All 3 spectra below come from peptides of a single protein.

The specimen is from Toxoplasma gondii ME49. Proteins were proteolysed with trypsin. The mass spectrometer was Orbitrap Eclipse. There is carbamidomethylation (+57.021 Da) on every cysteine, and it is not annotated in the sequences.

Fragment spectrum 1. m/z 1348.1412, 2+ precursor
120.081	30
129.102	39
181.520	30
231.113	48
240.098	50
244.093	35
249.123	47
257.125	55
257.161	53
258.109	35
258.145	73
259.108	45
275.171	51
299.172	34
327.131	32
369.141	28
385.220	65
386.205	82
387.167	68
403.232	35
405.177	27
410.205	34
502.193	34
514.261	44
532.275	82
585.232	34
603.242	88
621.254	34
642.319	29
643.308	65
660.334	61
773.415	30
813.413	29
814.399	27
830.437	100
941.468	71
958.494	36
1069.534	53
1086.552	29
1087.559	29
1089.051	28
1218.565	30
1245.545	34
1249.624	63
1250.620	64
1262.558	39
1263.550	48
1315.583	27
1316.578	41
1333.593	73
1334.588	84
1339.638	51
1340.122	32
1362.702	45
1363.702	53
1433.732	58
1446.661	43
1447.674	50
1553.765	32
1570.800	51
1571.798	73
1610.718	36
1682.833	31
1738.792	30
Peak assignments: immonium F = 120.08, y1-18 = 129.10, int QE-18 = 240.10, int QD = 244.09, a2 = 249.12, int QQ = 257.13, y2-18 = 257.16, int QE = 258.11, y2-17 = 258.15, b2-18 = 259.11, y2 = 275.17, int QGL = 299.17, y3-18 = 385.22, y3-17 = 386.21, b3-18 = 387.17, y3 = 403.23, b3 = 405.18, b4-18 = 502.19, y4-18 = 514.26, y4 = 532.28, b5-18 = 603.24, b5 = 621.25, y5-18 = 642.32, y5-17 = 643.31, y5 = 660.33, y6 = 773.42, y7-17 = 813.41, y7 = 830.44, y8-17 = 941.47, y8 = 958.49, y9-17 = 1069.53, y9 = 1086.55, y9 M+1 = 1087.56, y10 = 1249.62, y10 M+1 = 1250.62, b10 = 1262.56, b11-18 = 1315.58, b11-17 = 1316.58, b11 = 1333.59, b11 M+1 = 1334.59, precursor-17^2+ = 1339.64, y11 = 1362.70, y11 M+1 = 1363.70, y12 = 1433.73, b12 = 1446.66, b12 M+1 = 1447.67, y13-17 = 1553.77, y13 = 1570.80, y13 M+1 = 1571.80
Proposed sequence: EFQDTFTQQHALYQQGLQEQQK
Posterior probability: 99%

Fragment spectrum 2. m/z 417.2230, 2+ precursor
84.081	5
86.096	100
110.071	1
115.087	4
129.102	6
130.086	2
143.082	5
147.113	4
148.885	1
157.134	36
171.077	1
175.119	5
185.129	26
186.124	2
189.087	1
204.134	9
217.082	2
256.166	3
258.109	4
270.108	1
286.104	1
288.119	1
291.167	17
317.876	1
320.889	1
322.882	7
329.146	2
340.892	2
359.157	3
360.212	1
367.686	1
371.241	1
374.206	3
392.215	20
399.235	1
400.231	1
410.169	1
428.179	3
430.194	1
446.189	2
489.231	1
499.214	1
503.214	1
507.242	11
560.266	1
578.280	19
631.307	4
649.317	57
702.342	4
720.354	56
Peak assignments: immonium K-17 = 84.08, immonium L/I = 86.10, int AA-28 = 115.09, y1-18 = 129.10, y1-17 = 130.09, int AA = 143.08, y1 = 147.11, a2 = 157.13, int TS-18 = 171.08, b2 = 185.13, y2-18 = 186.12, int TS = 189.09, y2 = 204.13, int DT = 217.08, b3 = 256.17, int AAD = 258.11, int ADT-18 = 270.11, int ADT = 288.12, y3 = 291.17, int AAAD = 329.15, int AADT = 359.16, y4-18 = 374.21, y4 = 392.22, y5-18 = 489.23, y5 = 507.24, y6-18 = 560.27, y6 = 578.28, y7-18 = 631.31, y7 = 649.32, y8-18 = 702.34, y8 = 720.35
Proposed sequence: IAAADTSGK
Posterior probability: 99%

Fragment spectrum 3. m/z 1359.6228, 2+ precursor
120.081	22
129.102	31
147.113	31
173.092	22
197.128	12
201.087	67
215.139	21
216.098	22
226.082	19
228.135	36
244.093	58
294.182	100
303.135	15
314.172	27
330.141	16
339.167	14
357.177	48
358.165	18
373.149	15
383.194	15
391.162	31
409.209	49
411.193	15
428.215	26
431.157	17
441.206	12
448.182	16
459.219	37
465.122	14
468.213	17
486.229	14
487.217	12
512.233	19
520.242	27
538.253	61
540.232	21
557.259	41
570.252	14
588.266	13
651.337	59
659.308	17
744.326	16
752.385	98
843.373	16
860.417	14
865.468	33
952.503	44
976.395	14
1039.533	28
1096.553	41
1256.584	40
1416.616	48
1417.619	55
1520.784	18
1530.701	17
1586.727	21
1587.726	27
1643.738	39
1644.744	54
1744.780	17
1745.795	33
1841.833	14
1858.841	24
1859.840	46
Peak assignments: immonium F = 120.08, y1-18 = 129.10, y1 = 147.11, a2 = 173.09, int LT-18 = 197.13, b2 = 201.09, int LT = 215.14, int NT = 216.10, int NE-18 = 226.08, int LN = 228.14, int NE = 244.09, y2 = 294.18, b3 = 314.17, int NTGG = 330.14, int ELN-18 = 339.17, int ELN = 357.18, int NEF-18 = 373.15, int NEF = 391.16, y3 = 409.21, b4 = 428.22, int NEFG = 448.18, int CCGS = 465.12, y4-18 = 520.24, y4 = 538.25, b5-17 = 540.23, b5 = 557.26, y5 = 651.34, b7-17 = 744.33, y6 = 752.39, b8 = 860.42, y7 = 865.47, y8 = 952.50, y9 = 1039.53, y10 = 1096.55, y11 = 1256.58, y12 = 1416.62, y12 M+1 = 1417.62, y14 = 1586.73, y14 M+1 = 1587.73, y15 = 1643.74, y15 M+1 = 1644.74, y16 = 1744.78, y16 M+1 = 1745.80, y17 = 1858.84, y17 M+1 = 1859.84
Proposed sequence: AELNEFGVNTGGLCCGSSLTLEDFK
Posterior probability: 99%

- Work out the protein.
  Uncharacterized protein (TGME49_313380, A0A125YKB4).

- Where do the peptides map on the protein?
  AELNEFGVNTGGLCCGSSLTLEDFK (82-106), EFQDTFTQQHALYQQGLQEQQK (148-169), IAAADTSGK (228-236).

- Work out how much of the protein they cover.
  56 of 274 amino acid residues (20%).